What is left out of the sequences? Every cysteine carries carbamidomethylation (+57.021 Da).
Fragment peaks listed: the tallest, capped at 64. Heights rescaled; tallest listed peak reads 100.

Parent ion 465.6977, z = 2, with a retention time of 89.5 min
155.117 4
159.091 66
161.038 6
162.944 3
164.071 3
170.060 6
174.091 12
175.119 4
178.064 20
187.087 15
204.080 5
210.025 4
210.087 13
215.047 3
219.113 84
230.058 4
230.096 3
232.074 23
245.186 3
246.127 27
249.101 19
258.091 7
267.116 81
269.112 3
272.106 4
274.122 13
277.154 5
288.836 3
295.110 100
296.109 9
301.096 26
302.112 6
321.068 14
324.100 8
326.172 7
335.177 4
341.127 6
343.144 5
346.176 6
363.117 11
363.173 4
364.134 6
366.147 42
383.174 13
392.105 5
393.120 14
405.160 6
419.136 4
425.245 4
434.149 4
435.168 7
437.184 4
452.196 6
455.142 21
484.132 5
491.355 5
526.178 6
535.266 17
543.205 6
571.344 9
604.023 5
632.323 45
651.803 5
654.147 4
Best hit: YMACCLL (confidence 80%)
Measured neutral mass: 929.381 Da
Peak labels:
y2 245.186
a2 267.116
b2 295.110
internal MAC 363.117
b3 366.147
internal ACC 392.105
internal CCL 434.149
b4 526.178

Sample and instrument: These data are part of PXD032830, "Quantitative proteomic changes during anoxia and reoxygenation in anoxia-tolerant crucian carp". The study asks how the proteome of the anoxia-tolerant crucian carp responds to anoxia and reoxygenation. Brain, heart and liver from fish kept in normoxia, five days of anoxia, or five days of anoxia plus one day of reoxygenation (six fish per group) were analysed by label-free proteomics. Experimental condition: organism: Carassius carassius. Digested with trypsin. Data were collected on Q Exactive.